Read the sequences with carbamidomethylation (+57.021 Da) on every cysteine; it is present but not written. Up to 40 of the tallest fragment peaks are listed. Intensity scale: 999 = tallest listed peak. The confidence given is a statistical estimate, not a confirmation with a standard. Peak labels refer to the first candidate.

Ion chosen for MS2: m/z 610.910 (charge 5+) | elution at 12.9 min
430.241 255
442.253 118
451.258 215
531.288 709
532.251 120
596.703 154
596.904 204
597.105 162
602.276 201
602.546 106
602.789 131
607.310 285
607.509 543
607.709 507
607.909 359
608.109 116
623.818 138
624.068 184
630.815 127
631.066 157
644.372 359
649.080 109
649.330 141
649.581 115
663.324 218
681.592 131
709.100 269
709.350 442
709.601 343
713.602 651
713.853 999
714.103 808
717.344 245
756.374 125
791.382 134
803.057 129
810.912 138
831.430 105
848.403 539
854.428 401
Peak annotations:
ion	m/z
y4	430.241
y5 +T	531.288
y6 +I	644.372
y8++ +EK	451.258
y15++	810.912
y16++ +S	854.428
y21+++	756.374
y23+++ +PK	831.430
y27^5	596.703
b20+++	717.344
b22+++ +EK	803.057
y8-H2O++	442.253
p-H2O^5	607.310
p-NH3^5	607.509
y27^5 isotope	596.904
y27^5 2nd isotope	597.105
p-NH3^5 isotope	607.709
p-NH3^5 2nd isotope	607.909
p-NH3^5 3rd isotope	608.109
Best hit: AKEETPKTDNTKSSSSSQKDEKITGTPR
Estimated probability: 0.90
Calculated mass: 3049.5164 Da
Share of listed intensity explained: 46%
Taxon: Homo sapiens

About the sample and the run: The sample was obtained from Homo sapiens. The peptides come from proteins digested with trypsin. Fragmentation: HCD.